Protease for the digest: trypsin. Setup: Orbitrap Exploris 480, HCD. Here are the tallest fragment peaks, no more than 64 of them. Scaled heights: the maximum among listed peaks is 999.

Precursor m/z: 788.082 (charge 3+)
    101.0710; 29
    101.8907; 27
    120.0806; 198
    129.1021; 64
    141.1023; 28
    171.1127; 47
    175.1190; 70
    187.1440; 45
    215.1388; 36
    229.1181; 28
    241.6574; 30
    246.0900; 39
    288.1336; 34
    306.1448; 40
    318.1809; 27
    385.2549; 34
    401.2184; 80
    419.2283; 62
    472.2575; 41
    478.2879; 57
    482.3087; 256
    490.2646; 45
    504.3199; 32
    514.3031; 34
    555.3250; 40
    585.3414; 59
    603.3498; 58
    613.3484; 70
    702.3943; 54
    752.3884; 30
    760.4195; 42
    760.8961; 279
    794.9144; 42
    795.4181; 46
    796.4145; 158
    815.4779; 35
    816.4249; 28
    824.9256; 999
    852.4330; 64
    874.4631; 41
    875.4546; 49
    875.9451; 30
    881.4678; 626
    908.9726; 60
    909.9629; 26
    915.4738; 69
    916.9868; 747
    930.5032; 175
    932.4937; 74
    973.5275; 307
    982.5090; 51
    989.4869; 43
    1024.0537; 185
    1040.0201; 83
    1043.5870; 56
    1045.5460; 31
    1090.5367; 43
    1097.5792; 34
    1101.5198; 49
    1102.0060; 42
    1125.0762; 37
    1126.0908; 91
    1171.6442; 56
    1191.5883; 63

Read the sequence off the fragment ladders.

The precursor's neutral mass is 2361.224 Da, given m/z 788.082 and charge 3+.

Beginning at water plus a proton (19.018), read the y ions from the C-terminus:
y1 175.1190: +156.1012 = R
y3 385.2549: +210.1359 = a gap (could be L/I + P, in either order)
y4 482.3087: +97.0538 = P
y5 613.3484: +131.0397 = M
y6 760.4195: +147.0711 = F
y7 874.4631: +114.0436 = N
y8 989.4869: +115.0238 = D
y9 1090.5367: +101.0498 = T
y10 1191.5883: +101.0516 = T
What is left from the last y ion to MH+: 1170.64 = a gap that this step does not resolve

Here is the b series, read from the N-terminus and starting from a proton (1.007):
b(n) 555.3250: +554.3177 = a gap that this step does not resolve
b(n) 702.3943: +147.0693 = F
b(n) 815.4779: +113.0836 = L/I
b(n) 930.5032: +115.0253 = D
b(n) 1043.5870: +113.0838 = L/I
b(n) 1171.6442: +128.0572 = Q

These steps get as far as [554.3177 Da]FLDLQTTDNFMP[210.1359 Da]R, leaving the gaps open. L = Leu or Ile.

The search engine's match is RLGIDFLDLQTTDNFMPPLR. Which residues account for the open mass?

RLGID accounts for the 554.3177 gap (calc. 554.318).
PL accounts for the 210.1359 gap (calc. 210.137).
Its calculated mass is 2361.215 Da, and the precursor gives 2361.224.

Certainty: confident, 99%
Peak annotations:
ion	m/z
imm. Q	101.0710
imm. F	120.0806
y1	175.1190
y4(2+)	241.6574
y3	385.2549
y4	482.3087
b5	555.3250
y5	613.3484
b6	702.3943
y6	760.4195
b7	815.4779
y7	874.4631
b8	930.5032
y8	989.4869
b9	1043.5870
y9	1090.5367
b10	1171.6442
y10	1191.5883